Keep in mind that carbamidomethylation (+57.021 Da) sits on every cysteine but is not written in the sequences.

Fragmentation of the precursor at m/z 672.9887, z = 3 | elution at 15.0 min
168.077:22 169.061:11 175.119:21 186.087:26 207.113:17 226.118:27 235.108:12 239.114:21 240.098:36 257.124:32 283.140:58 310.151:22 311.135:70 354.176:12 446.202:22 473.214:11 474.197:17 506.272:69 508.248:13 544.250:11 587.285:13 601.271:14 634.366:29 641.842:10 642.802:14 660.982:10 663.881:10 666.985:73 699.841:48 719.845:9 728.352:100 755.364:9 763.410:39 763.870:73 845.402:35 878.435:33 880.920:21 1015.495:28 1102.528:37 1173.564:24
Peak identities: {"y1+ +R": 175.12, "y4+ +PSF": 506.27, "y5+ +K": 634.37, "y6+ +E": 763.41, "y7+ +D": 878.44, "y8+ +H": 1015.50, "y8++": 508.25, "y9+ +S": 1102.53, "y10+ +A": 1173.56, "y10++": 587.29, "y12++ +PQ": 699.84, "y13++ +G": 728.35, "y14++ +A": 763.87, "y15++ +Y": 845.40, "y16++ +A": 880.92, "b2+ +QG": 186.09, "b3+ +A": 257.12, "y11-NH3++": 642.80, "y13-NH3++": 719.85, "y14-NH3++": 755.36, "b2-H2O+": 168.08, "b2-NH3+": 169.06, "b3-H2O+": 239.11, "b3-NH3+": 240.10, "b4-H2O+": 310.15, "b4-NH3+": 311.14, "b5-H2O+": 473.21, "b5-NH3+": 474.20, "b6-H2O+": 544.25, "b7-H2O+": 601.27, "prec-H2O+++": 666.99, "internal AY-CO": 207.11, "internal PQ": 226.12, "internal AY": 235.11, "internal GPQ": 283.14, "internal AGPQ": 354.18}
Putative peptide: QGAAYAGPQASHDEKPSFR
Estimated probability: 0.99
Alternative assignments: none
Formula: C87H129N27O29
Calculated monoisotopic mass: 2015.9450 Da
Precursor error: -0.3 ppm
Bond coverage: 14 of 18
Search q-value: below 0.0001
Protein match: Transport protein (VSAL_I1004, B6EIP5)
Protein positions: 144-162
Taxon: Aliivibrio salmonicida
Observed mass: 2015.944 Da
Order not shown by the fragments: Q1-G2, P8-Q9, P16-F18

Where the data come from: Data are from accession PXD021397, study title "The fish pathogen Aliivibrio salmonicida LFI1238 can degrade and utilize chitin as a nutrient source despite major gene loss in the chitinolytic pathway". The origin of the sample is Aliivibrio salmonicida LFI1238. Recorded for this sample: strain: LFI1238; medium: minimal medium with 1% beta-chitin as sole carbon source; time: mid-exponential phase. The sample was digested using trypsin. Setup: Q Exactive, HCD.